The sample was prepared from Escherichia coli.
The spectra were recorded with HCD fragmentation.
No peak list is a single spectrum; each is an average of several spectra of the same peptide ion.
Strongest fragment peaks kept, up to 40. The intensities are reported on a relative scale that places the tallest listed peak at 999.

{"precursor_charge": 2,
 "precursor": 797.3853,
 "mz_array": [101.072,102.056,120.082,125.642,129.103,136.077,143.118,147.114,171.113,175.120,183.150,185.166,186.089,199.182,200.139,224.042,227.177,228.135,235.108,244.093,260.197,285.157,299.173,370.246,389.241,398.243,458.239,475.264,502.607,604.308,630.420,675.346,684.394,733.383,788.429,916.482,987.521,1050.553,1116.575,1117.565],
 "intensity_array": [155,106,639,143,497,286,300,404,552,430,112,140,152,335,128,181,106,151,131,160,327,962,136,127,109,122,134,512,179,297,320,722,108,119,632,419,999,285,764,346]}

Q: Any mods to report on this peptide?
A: Yes, the peptide has phosphorylation on E5.

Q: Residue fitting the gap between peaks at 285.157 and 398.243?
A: Gap of 113.086 observed, consistent with residue mass 113.084 for leucine or isoleucine (L/I).

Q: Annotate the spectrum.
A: 101.072 imm Q, 102.056 imm E, 143.118 a2, 171.113 b2, 175.120 y1, 186.089 int AN, 200.139 int NL-CO, 228.135 int NL, 285.157 b3, 299.173 int ANL, 370.246 a4, 398.243 b4, 458.239 y4-NH3, 475.264 y4, 604.308 y5, 675.346 y6, 788.429 y7, 916.482 y8, 987.521 y9

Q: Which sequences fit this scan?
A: VANLE(ph)AQLAEAQTR 0.99

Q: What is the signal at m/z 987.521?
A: For m/z 987.521, the assignment is y9: the last 9 residues (AQLAEAQTR), charge 1+.

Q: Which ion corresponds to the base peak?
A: The ion observed at m/z 987.521 is y9. It represents the last 9 residues (AQLAEAQTR), charge 1+.

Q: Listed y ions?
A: y1, y4, y5, y6, y7, y8 and y9.

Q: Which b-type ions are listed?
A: b2, b3 and b4.